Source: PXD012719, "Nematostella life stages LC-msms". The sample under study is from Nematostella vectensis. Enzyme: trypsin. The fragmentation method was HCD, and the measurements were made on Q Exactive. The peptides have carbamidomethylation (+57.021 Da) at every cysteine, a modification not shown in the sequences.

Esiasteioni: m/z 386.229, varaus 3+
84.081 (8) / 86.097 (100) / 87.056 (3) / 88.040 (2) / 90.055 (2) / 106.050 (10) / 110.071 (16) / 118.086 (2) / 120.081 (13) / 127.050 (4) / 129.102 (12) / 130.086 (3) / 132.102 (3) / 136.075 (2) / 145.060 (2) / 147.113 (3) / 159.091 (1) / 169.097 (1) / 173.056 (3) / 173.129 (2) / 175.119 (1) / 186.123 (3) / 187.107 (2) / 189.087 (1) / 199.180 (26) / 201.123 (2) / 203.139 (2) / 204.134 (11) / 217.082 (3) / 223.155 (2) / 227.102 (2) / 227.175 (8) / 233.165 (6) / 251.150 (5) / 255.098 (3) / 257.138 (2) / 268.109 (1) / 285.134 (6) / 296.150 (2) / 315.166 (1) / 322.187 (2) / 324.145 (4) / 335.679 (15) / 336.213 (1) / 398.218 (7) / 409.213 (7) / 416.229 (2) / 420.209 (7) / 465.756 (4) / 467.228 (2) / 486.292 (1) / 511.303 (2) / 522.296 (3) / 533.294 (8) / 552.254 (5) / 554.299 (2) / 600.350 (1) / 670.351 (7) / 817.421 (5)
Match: LLLFHLSEGK (confidence 99%)
Modifications: none
Formula: C55H89N13O14
Monoisotopic mass: 1155.6652 Da
Intensity explained: 81%
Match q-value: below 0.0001
Taxon: Nematostella vectensis
Stretches of unproven order: S7-E8
Matched peaks: 84.08: K-17 immonium, 86.10: L/I immonium, 110.07: H immonium, 120.08: F immonium, 129.10: y1-18, 130.09: y1-17, 147.11: y1, 173.13: LS-28 internal, 186.12: y2-18, 187.11: y2-17, 189.09: SE-28 internal, 199.18: a2, 201.12: LS internal, 204.13: y2, 217.08: SE internal, 223.16: HL-28 internal, 227.18: b2, 251.15: HL internal, 257.14: FH-28 internal, 285.13: FH internal, 315.17: y3-18, 335.68: y6^2, 398.22: LFH internal, 409.21: y7^2, 420.21: y4, 465.76: y8^2, 467.23: HLSE internal, 511.30: LLFH internal, 522.30: y9^2, 533.29: y5, 670.35: y6, 817.42: y7